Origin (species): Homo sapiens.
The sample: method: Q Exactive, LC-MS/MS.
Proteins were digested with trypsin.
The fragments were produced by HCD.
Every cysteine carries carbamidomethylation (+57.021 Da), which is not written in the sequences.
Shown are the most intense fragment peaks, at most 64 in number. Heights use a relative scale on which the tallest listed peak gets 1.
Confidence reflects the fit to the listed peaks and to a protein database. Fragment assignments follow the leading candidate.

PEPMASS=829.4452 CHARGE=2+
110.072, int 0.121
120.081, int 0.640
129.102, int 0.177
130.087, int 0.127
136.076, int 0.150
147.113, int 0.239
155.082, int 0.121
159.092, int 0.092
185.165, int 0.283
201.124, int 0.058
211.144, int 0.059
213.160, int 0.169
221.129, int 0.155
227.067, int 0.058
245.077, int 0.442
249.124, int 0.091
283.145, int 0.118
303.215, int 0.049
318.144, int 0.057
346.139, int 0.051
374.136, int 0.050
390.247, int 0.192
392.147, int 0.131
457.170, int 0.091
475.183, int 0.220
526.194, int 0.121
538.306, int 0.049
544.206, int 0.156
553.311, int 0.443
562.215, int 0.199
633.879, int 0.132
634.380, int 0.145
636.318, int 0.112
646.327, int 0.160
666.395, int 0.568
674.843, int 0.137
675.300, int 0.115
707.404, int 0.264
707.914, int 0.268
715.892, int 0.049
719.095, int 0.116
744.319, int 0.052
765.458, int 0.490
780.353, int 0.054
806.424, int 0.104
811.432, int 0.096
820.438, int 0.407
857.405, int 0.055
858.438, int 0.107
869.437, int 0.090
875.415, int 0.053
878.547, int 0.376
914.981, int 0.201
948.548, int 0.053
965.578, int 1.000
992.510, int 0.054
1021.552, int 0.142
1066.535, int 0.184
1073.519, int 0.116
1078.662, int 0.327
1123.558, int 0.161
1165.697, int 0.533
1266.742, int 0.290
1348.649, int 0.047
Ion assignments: 147.113 y1, 303.215 y2, 390.247 y3, 553.311 y4, 666.395 y5, 765.458 y6, 878.547 y7, 965.578 y8, 1078.662 y9, 1165.697 y10, 1266.742 y11, 633.879 y11^2, 707.404 y12^2, 245.077 b2, 392.147 b3, 780.353 b7, 129.102 y1-H2O, 130.087 y1-NH3, 948.548 y8-NH3, 227.067 b2-H2O, 374.136 b3-H2O, 475.183 b4-H2O, 562.215 b5-H2O, 675.300 b6-H2O, 875.415 b8-H2O, 820.438 precursor-H2O^2, 185.165 int. LV-CO, 201.124 int. SL, 213.160 int. LV, 221.129 int. FT-CO, 249.124 int. FT, 120.081 imm F, 136.076 imm Y, 634.380 y11^2 isotope
Peptide: EDFTSLSLVLYSRK
Reliability: 0.99
Chemical formula: C75H120N18O24
Theoretical neutral mass: 1656.8723 Da
Precursor mass error: +2.1 ppm
Protein: Vitamin D-binding protein (GC, P02774)
Species: Homo sapiens
Neutral mass: 1656.876 Da